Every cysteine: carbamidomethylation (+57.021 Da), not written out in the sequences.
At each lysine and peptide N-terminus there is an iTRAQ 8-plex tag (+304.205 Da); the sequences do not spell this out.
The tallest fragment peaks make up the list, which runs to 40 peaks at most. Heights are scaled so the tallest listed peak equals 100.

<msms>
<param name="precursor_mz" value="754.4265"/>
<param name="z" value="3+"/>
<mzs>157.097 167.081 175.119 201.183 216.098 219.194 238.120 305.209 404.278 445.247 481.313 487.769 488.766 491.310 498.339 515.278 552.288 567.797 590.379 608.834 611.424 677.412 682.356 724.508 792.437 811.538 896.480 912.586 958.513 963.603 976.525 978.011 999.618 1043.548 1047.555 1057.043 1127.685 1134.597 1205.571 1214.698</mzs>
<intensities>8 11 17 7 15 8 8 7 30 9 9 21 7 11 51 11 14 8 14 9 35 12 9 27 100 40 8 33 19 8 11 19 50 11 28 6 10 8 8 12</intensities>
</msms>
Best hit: VSVSDPSASQSTSILPLIR [very high, 99%]
Modified residues: only the fixed ones
Explained intensity: 73%
Source protein: UDENN domain-containing protein (PHATRDRAFT_42592, B7FNV0)
Protein positions: 376-394
Protein's organism: Phaeodactylum tricornutum
Precursor neutral mass: 2260.258 Da
Peaks accounted for: y1 = 175.12, internal SQ = 216.10, b1 = 404.28, y4-NH3 = 481.31, b2 = 491.31, y4 = 498.34, b3 = 590.38, y5 = 611.42, b4 = 677.41, y6 = 724.51, b5 = 792.44, y7 = 811.54, y8 = 912.59, b7-H2O = 958.51, b7 = 976.53, y9 = 999.62, b8 = 1047.56, y10 = 1127.69, b9 = 1134.60, y11 = 1214.70

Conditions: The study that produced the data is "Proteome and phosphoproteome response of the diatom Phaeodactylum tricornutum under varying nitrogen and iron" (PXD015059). Organism(s): Phaeodactylum tricornutum. The sample: material: cells. Protein digestion was performed with trypsin. Recorded on LTQ Orbitrap Velos.